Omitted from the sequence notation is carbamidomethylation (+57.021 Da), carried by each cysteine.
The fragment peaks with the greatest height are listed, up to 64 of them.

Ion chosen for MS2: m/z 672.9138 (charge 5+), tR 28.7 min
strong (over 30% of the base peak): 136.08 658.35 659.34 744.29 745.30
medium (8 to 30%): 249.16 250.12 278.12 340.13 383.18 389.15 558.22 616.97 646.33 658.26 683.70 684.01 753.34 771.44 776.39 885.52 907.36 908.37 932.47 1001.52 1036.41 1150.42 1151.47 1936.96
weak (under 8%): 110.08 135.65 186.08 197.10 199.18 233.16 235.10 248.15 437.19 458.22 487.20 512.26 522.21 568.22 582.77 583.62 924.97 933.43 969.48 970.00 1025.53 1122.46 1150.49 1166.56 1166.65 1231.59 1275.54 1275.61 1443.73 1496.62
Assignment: DSHFADAYENYLSTTLHDDGSHLLPEKER
Confidence: tentative
Also possible: none close
Precursor neutral mass: 3359.533 Da
Peaks accounted for: 658.35 (y5), 771.44 (y6), 744.29 (b7), 907.36 (b8), 1036.41 (b9), 136.08 (immonium Y)

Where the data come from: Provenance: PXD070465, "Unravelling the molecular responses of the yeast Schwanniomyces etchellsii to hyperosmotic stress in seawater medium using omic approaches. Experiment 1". Conditions of this sample: organism: Schwanniomyces etchellsii; strain: CECT 11406; material: yeast cells. Proteins were subjected to digestion with trypsin. Data acquired on TripleTOF 6600+.